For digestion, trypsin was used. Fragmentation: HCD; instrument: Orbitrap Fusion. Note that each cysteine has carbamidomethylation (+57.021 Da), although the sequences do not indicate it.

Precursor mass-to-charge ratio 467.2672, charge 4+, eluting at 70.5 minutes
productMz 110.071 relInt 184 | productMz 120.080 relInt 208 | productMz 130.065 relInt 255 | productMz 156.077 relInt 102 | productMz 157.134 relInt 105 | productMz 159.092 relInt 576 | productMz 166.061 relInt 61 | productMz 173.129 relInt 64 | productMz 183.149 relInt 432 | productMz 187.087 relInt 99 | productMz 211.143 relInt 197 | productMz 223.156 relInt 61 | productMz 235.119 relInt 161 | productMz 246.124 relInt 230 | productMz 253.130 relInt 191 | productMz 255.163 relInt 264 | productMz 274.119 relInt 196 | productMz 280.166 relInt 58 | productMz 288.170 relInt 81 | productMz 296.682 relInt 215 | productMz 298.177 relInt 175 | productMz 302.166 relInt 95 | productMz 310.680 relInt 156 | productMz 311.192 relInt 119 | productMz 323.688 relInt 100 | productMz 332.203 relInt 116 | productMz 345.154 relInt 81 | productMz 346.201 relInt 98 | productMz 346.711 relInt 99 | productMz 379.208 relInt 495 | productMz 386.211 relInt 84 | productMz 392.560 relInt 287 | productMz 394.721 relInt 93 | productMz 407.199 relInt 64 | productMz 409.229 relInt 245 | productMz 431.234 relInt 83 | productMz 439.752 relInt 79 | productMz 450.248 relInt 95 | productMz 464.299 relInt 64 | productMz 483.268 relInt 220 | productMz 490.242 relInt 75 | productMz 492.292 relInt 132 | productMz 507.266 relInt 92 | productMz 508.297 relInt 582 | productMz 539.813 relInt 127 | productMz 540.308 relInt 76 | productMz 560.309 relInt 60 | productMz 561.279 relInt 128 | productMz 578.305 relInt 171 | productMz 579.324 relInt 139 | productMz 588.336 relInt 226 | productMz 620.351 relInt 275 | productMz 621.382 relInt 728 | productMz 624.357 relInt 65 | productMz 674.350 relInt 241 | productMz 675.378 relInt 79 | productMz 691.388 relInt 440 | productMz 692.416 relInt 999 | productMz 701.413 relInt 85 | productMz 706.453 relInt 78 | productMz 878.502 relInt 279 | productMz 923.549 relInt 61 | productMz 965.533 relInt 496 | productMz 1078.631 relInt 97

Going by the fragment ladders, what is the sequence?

Precursor record: m/z 467.2672 | charge 4+ | neutral mass 1865.040 Da.

y series | from C-terminus | start H2O + H+ (19.018):
y1 156.077: +137.059 = H
y2 253.130: +97.053 = P
y3 409.229: +156.099 = R
y4 508.297: +99.068 = V
y5 621.382: +113.085 = L/I
y6 692.416: +71.034 = A
y7 878.502: +186.086 = W
y8 965.533: +87.031 = S
y9 1078.631: +113.098 = L/I
From the final y ion to the full peptide (MH+): 787.42 = a stretch that the mass alone does not identify

b ladder, read from the N-terminal end, beginning with a proton (1.007):
b? 379.208: +378.201 = a stretch that the mass alone does not identify
b? 492.292: +113.084 = L/I
b? 620.351: +128.059 = Q
b? 691.388: +71.037 = A

b 691.388 plus y 1078.631 differs from the neutral mass plus two protons by 97.04 = P

Partial sequence: (378.201 Da)LQAPLSWALVRPH. Read L as L or I.

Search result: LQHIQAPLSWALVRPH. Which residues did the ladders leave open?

LQH weighs 378.202, for the gap of 378.201.
Calculated mass 1865.042 Da; observed 1865.040 Da.

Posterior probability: 0.99
Annotated peaks:
H immonium	110.071
y1	156.077
W immonium	159.092
internal-PL-28	183.149
internal-PL	211.143
y2-18	235.119
internal-SW-28	246.124
y2	253.130
internal-SW	274.119
internal-PLS-18	280.166
internal-PLS	298.177
b5-17^2	302.166
b5^2	310.680
y5^2	311.192
internal-SWA	345.154
b6^2	346.201
y6^2	346.711
b3	379.208
b7-17^2	386.211
y10^3	392.560
b7^2	394.721
y3	409.229
y7-17^2	431.234
y7^2	439.752
internal-HIQA	450.248
a4	464.299
y8^2	483.268
b4	492.292
internal-QHIQ	507.266
y4	508.297
y9^2	539.813
y10-18^2	579.324
y10^2	588.336
b5	620.351
y5	621.382
b6-17	674.350
b6	691.388
y6	692.416
y7	878.502
y8	965.533
y9	1078.631